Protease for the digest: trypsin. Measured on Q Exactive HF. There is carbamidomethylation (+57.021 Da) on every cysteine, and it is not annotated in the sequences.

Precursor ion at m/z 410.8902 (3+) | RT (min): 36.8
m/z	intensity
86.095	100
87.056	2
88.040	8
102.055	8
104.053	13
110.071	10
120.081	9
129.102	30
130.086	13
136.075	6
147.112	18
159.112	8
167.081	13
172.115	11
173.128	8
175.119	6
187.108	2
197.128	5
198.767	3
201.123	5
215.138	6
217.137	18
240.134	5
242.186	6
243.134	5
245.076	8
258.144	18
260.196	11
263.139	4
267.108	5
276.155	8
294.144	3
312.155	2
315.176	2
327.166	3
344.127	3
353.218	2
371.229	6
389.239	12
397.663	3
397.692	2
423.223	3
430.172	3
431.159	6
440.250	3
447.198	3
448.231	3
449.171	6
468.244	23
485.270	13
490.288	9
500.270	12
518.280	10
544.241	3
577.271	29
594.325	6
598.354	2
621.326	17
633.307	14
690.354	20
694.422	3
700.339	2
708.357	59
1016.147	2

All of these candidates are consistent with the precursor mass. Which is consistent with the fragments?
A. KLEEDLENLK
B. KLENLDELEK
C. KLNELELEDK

Choice B, KLENLDELEK.

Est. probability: 99%
Fragment ions: 86.095 [immonium L/I], 129.102 [y1-H2O], 468.244 [b4-NH3], 147.112 [y1], 258.144 [y2-H2O], 633.307 [y5], 485.270 [b4], 130.086 [y1-NH3], 389.239 [y3], 500.270 [y4-H2O], 518.280 [y4], 102.055 [immonium E], 88.040 [immonium D], 276.155 [y2], 371.229 [b3], 242.186 [b2], 598.354 [b5], 87.056 [immonium N], 353.218 [b3-H2O]